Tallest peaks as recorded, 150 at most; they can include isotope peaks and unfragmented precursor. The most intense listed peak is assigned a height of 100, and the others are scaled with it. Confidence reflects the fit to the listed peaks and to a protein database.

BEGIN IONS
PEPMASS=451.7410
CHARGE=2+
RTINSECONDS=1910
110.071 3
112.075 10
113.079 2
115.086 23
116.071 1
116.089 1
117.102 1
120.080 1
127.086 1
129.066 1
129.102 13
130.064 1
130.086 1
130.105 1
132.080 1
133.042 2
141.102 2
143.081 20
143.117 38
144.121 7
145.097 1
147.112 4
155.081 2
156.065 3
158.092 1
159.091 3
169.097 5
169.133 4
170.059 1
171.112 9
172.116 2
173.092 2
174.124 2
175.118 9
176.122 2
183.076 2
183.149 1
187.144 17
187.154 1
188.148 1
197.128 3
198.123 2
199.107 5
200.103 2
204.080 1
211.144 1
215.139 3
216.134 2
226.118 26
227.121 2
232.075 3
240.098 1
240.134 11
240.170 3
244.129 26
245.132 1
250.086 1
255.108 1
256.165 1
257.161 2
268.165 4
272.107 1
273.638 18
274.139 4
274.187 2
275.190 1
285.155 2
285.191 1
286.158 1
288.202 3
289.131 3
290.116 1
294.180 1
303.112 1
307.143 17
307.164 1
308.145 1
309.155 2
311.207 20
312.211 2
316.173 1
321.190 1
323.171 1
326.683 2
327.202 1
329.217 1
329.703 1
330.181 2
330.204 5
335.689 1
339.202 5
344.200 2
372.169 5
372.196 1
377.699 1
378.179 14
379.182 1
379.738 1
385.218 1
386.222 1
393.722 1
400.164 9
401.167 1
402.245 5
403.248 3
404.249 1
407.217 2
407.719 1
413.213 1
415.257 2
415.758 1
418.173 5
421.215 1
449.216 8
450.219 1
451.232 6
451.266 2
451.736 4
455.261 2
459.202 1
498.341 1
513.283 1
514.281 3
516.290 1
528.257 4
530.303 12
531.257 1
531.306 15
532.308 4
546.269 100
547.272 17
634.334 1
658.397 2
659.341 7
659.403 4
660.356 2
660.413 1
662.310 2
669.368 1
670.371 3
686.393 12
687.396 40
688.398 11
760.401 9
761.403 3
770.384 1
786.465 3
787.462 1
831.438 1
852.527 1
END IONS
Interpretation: AATLPAAC(cam)K
Reliability: 99%
Modifications: carbamidomethylation on C8 | Theoretical neutral mass: 901.4691 Da | Share of listed intensity explained: 53% | Neutral mass: 901.467 Da | Residues the ladder does not order: none
Peak identities: {"115.086": "a2", "116.089": "a2 13C", "129.102": "y1-H2O", "130.086": "y1-NH3", "130.105": "y1-H2O 13C", "133.042": "C(cam) immonium", "141.102": "int PA-CO", "143.081": "b2", "145.097": "int AT-CO", "147.112": "y1", "155.081": "int AT-H2O", "169.097": "int PA", "173.092": "int AT", "183.149": "int LP-CO", "187.144": "int TL-CO", "188.148": "int TL-CO 13C", "197.128": "int TL-H2O", "204.080": "int AC(cam)-CO", "211.144": "int LP", "215.139": "int TL", "216.134": "a3", "226.118": "b3-H2O", "227.121": "b3-H2O 13C", "232.075": "int AC(cam)", "240.134": "int PAA", "244.129": "b3", "245.132": "b3 13C", "273.638": "y5 2+", "274.139": "y5 2+ 13C", "289.131": "y2-H2O", "290.116": "y2-NH3", "303.112": "int AAC(cam)", "307.143": "y2", "308.145": "y2 13C", "330.181": "y6 2+", "339.202": "b4-H2O", "378.179": "y3", "379.182": "y3 13C", "400.164": "int PAAC(cam)", "401.167": "int PAAC(cam) 13C", "407.217": "y8-H2O 2+", "407.719": "y8-H2O 2+ 13C", "449.216": "y4", "450.219": "y4 13C", "546.269": "y5", "547.272": "y5 13C", "760.401": "y7", "761.403": "y7 13C", "831.438": "y8"}

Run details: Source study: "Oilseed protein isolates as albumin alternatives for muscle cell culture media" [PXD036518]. The sample: organism: Brassica napus; material: rapeseed protein isolate; extract: alkaline extraction, acid precipitation, soluble at pH 7.2, ultrafiltration 3 kDa. The proteins had been digested by trypsin. Mass spectrometer: Orbitrap Exploris 480. Fragmentation method: HCD.